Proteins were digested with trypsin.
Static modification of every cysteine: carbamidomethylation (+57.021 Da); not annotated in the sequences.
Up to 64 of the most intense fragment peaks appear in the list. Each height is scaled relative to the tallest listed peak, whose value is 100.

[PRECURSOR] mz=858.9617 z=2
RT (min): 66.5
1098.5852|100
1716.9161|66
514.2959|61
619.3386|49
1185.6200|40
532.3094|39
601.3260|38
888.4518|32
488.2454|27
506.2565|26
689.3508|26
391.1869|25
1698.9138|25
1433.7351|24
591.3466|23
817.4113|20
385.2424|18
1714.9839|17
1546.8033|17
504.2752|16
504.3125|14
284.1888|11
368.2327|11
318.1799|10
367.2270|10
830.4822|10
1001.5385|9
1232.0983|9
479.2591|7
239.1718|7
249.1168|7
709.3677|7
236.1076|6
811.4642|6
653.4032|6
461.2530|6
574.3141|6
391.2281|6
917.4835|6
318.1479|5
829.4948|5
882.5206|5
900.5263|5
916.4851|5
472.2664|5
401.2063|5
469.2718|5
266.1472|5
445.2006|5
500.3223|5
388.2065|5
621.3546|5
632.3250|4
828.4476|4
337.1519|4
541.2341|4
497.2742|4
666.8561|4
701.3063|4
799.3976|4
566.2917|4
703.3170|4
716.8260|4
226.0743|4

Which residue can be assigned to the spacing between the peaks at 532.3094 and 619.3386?
That is a gap of 87.0292, so it matches serine (S) (residue mass 87.0320).

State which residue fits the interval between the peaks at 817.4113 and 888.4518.
The residue mass of alanine (A) is 71.0371, which matches the gap of 71.0405.

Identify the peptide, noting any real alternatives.
GLITFSPLAQGQLTDR 99%

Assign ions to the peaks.
y3 391.1869
y4 504.2752
y5 632.3250
y6 689.3508
y7 817.4113
y8 888.4518
y9 1001.5385
y10 1098.5852
y11 1185.6200
y12++ 666.8561
y13 1433.7351
y14 1546.8033
b4 385.2424
b5 532.3094
b6 619.3386
b8 829.4948
b9 900.5263
y7-H2O 799.3976
b4-H2O 367.2270
b5-H2O 514.2959
b6-H2O 601.3260
b8-H2O 811.4642
b9-H2O 882.5206
a5 504.3125
a6 591.3466
prec 1716.9161

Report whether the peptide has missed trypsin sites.
Zero missed sites.

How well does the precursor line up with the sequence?
Theoretical m/z = 858.9676, thus error = -6.9 ppm.

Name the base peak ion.
The m/z 1098.5852 peak is y10, meaning the last 10 residues (PLAQGQLTDR), charge 1+.